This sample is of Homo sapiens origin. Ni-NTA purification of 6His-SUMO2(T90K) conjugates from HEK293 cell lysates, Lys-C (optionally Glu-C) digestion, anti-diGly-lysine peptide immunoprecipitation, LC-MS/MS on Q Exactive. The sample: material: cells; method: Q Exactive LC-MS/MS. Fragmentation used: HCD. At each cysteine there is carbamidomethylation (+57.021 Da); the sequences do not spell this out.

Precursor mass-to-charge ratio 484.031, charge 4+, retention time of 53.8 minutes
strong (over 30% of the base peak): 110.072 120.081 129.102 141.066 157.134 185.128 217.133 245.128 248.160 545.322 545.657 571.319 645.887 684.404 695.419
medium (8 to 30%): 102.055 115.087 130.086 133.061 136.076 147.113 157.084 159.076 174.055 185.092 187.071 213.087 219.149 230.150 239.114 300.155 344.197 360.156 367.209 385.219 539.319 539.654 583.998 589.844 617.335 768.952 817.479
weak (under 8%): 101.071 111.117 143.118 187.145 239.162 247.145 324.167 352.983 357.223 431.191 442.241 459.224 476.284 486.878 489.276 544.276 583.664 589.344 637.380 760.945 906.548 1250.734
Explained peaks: 110.072 (imm H) | 120.081 (imm F) | 129.102 (y1-18) | 130.086 (y1-17) | 147.113 (y1) | 157.134 (a2) | 159.076 (internal-AD-28) | 185.092 (internal-DP-28) | 185.128 (b2) | 187.071 (internal-AD) | 213.087 (internal-DP) | 217.133 (internal-PF-28) | 219.149 (internal-FV-28) | 230.150 (y2-18) | 239.114 (internal-HT) | 245.128 (internal-PF) | 247.145 (internal-FV) | 248.160 (y2) | 300.155 (b3) | 324.167 (internal-SVH) | 344.197 (internal-PFV) | 357.223 (internal-LSR) | 360.156 (internal-DPF) | 367.209 (y3-18) | 385.219 (y3) | 431.191 (internal-ADPF) | 459.224 (internal-DPFV) | 544.276 (b5) | 545.322 (y14(3+)) | 545.657 (y14(3+) isotope) | 571.319 (y5) | 583.664 (y15(3+)) | 589.344 (y10(2+)) | 645.887 (y11(2+)) | 684.404 (y6) | 695.419 (y12(2+)) | 768.952 (y13(2+)) | 817.479 (y14(2+))
Potential peptides:
#1 IADPFVLSRHILSVHTK, 0.99
Modifications: none
Formula: C89H145N25O23
Share of listed intensity explained: 83%
Neutral mass: 1932.095 Da
Residues the ladder does not order: I1-A2, S8-I11, S13-V14